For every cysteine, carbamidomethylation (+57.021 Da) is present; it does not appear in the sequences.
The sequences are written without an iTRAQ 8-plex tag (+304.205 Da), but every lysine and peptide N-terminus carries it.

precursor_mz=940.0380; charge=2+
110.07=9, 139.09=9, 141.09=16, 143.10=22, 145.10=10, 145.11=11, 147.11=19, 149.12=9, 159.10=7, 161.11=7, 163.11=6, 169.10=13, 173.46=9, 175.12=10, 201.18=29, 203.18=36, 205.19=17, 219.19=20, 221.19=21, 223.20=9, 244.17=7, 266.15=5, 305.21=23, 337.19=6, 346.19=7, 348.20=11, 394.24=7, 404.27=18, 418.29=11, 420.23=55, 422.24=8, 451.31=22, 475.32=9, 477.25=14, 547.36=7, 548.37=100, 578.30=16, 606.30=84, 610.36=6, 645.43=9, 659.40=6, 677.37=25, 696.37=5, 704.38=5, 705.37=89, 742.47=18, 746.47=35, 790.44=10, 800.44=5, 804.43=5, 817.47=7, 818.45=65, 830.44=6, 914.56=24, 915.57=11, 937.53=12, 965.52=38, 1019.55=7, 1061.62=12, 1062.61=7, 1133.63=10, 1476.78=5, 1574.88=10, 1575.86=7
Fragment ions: 548.37 = y2, 705.37 = b4, 606.30 = b3, 818.45 = b5, 420.23 = b1, 965.52 = b6, 746.47 = y4, 677.37 = a4, 914.56 = y6, 451.31 = y1, 578.30 = a3, 477.25 = b2, 169.10 = int(PA), 1061.62 = y7, 800.44 = b5-H2O, 266.15 = int(PAP)
Interpretation: DGEVIFPAPTPK (99%)
Chemical formula: C73[13C]14H139N19[15N]2O24 | Theoretical neutral mass: 1878.0712 Da | Explained intensity: 53% | Cleavages seen: 9 of 11 | Neutral mass: 1878.061 Da

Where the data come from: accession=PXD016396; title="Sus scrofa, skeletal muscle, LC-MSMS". The sample derives from Sus scrofa domesticus. The sample: run type: fraction series; strain: Duroc x Landrace x Large White crossbred; material: longissimus dorsi skeletal muscle; multiplexed diets: control (1.31% lysine), lysine deficiency (0.83% lysine), lysine rescue, pooled reference; fraction: 12. The protein sample was treated with trypsin for digestion. MS2 spectra: HCD, acquired on Orbitrap Fusion.